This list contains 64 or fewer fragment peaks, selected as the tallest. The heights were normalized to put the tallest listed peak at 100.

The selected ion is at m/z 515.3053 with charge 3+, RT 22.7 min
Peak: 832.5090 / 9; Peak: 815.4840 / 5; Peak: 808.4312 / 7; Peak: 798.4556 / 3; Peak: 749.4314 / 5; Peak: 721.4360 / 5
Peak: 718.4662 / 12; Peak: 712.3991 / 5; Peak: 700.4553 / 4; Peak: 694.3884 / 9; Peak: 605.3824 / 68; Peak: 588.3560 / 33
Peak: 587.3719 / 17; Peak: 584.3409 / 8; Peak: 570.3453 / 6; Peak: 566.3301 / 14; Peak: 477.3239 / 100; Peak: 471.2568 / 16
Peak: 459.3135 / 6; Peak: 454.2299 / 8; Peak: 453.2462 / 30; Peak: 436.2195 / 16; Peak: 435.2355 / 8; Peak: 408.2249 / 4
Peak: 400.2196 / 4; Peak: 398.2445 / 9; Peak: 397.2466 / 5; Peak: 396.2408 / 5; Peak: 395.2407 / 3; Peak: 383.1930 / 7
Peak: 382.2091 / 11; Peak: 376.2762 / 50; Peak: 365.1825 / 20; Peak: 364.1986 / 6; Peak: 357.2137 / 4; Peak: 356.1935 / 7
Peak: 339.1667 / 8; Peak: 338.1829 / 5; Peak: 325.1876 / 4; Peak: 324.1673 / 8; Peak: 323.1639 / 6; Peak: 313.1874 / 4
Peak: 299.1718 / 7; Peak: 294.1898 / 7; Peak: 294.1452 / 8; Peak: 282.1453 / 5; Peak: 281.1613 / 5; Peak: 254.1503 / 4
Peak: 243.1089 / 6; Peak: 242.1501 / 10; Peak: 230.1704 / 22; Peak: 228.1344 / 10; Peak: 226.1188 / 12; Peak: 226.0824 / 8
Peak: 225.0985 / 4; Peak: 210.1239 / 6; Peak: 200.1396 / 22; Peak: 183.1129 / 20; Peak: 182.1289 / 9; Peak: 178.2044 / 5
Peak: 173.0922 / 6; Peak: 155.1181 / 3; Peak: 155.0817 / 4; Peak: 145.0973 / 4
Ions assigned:
145.10: AT-CO internal
155.08: AT-H2O internal
173.09: AT internal
200.14: a2
210.12: b2-H2O
228.13: b2
230.17: intact tag
242.15: LQ internal
243.11: QN internal
281.16: b3-H2O
282.15: b3-NH3
294.19: y3-H2O(2+)
299.17: b3
313.19: ALQ internal
356.19: LQN internal
357.21: ATAL internal
376.28: y1
382.21: b4-H2O
383.19: b4-NH3
400.22: b4
453.25: b5-H2O
454.23: b5-NH3
459.31: y2-H2O
471.26: b5
477.32: y2
566.33: b6-H2O
584.34: b6
587.37: y3-H2O
588.36: y3-NH3
605.38: y3
694.39: b7-H2O
700.46: y4-H2O
712.40: b7
718.47: y4
808.43: b8-H2O
815.48: y5-NH3
832.51: y5
Suggested sequence: QVATALQNLQTK[TMT6plex] (very strong, 99%)
Theoretical neutral mass: 1542.8932 Da
Precursor mass error: +0.5 ppm
Bond coverage: 10 of 11
From protein: Vinculin (Vcl, Q64727)
Position in protein: 465-476
Precursor neutral mass: 1542.894 Da
Stretches of unproven order: Q1-V2

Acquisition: In terms of species, the sample is from Mus musculus. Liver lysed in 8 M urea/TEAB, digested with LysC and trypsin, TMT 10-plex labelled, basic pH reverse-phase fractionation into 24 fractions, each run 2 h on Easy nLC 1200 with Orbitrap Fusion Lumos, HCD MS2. Experimental condition: run type: fraction series; material: liver; genotype: Hlcs floxed; time: 24 h fasted; tmt mix: eGFP-injected control and iCre-injected Hlcs liver knockout; fraction: 1. Digested with trypsin. Run on Orbitrap Fusion Lumos, fragmented with HCD.